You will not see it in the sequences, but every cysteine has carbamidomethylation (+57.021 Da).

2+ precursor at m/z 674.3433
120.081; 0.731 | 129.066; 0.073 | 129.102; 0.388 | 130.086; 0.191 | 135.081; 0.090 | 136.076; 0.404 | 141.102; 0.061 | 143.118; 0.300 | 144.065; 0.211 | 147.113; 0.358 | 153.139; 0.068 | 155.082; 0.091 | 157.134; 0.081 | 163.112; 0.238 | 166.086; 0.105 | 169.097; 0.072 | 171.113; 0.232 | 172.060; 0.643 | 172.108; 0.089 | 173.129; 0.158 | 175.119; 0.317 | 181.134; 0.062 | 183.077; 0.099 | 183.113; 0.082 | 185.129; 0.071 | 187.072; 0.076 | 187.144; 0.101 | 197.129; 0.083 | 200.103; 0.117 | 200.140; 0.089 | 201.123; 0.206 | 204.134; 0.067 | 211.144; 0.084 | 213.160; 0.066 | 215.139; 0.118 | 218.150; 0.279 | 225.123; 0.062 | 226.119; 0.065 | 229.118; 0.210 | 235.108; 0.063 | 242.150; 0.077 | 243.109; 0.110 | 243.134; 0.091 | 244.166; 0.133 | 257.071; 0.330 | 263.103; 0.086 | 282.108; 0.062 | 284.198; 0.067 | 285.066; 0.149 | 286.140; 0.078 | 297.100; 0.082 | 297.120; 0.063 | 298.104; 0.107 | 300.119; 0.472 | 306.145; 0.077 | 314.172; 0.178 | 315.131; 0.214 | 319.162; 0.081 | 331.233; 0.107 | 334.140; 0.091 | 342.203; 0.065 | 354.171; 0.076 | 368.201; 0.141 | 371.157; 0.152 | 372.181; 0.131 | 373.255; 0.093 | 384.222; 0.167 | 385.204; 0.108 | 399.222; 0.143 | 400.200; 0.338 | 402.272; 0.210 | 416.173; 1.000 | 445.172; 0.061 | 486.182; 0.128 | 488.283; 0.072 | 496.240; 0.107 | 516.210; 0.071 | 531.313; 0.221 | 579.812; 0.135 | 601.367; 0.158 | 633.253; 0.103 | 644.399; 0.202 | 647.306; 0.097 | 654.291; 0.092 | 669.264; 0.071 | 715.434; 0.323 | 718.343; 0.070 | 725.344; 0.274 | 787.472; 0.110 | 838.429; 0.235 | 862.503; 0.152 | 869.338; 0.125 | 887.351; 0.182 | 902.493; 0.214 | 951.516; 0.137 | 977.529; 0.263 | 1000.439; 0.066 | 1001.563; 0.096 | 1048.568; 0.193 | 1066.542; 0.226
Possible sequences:
#1 [Acetyl]-EQADFAIEALAK, moderate, 75%
#2 [Acetyl]-EQADFALEALAK, very weak, 15%
These differ only by I and L, which have the same mass.
Observed mass: 1346.672 Da
Peak assignments (first sequence): imm. F at 120.081; b1+ at 172.060; b2+ at 300.119; y1-H2O+ at 129.102; y1+ at 147.113; y7+ at 715.434; y2+ at 218.150; y9+ at 977.529; y5+ at 531.313; int QAD at 315.131; a1+ at 144.065; y4+ at 402.272; y2-NH3+ at 201.123; y6+ at 644.399; y10+ at 1048.568; y1-NH3+ at 130.086; int AIE at 314.172; b3+ at 371.157; y8+ at 862.503; y11-H2O++ at 579.812; b4+ at 486.182; y3+ at 331.233; b5+ at 633.253; int ADF at 334.140; y2-H2O+ at 200.140; b2-H2O+ at 282.108

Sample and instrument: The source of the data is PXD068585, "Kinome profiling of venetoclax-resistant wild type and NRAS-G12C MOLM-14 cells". This sample is of Homo sapiens origin. The sample: strain: MOLM-14; material: cells; genotype: NRAS G12C; extract: multiplexed kinase inhibitor bead enrichment. The protease here was trypsin. Peptides were fragmented with HCD and the spectra were recorded on Q Exactive HF.